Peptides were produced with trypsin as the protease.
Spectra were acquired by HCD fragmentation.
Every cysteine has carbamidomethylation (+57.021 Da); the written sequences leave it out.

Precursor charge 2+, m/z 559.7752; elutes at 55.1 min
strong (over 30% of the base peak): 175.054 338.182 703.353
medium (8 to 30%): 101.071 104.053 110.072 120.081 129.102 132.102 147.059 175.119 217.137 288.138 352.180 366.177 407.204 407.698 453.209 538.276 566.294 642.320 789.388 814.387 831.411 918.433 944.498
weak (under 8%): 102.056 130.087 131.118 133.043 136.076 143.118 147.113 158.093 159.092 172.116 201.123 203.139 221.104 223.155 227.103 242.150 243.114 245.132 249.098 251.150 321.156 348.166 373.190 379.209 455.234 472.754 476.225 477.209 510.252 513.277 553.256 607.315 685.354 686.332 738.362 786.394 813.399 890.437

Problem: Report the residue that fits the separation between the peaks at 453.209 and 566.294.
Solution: Observed difference: 113.085. Matching residue: leucine or isoleucine (L/I). Residue mass: 113.084.

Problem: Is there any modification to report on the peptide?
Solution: Yes (carbamylation on the N-terminus).

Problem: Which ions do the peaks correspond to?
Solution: 175.119 y1 +R, 338.182 y2 +Y, 453.209 y3 +D, 566.294 y4 +I, 703.353 y5 +H, 352.180 y5++, 831.411 y6 +Q, 944.498 y7 +L, 472.754 y7++, 175.054 b1 +[Carbamyl]-M, 288.138 b2 +L, 553.256 b4 +QH, 158.093 y1-NH3, 321.156 y2-NH3, 686.332 y5-NH3, 813.399 y6-H2O, 814.387 y6-NH3, 407.204 y6-H2O++, 407.698 y6-NH3++, 147.059 a1, 223.155 internal HI-CO, 242.150 internal LQ, 251.150 internal HI, 366.177 internal HID, 379.209 internal LQH, 101.071 Q immonium, 104.053 M immonium, 110.072 H immonium, 136.076 Y immonium

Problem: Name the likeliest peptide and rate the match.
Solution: [Carbamyl]-MLQHIDYR (prob. 99%)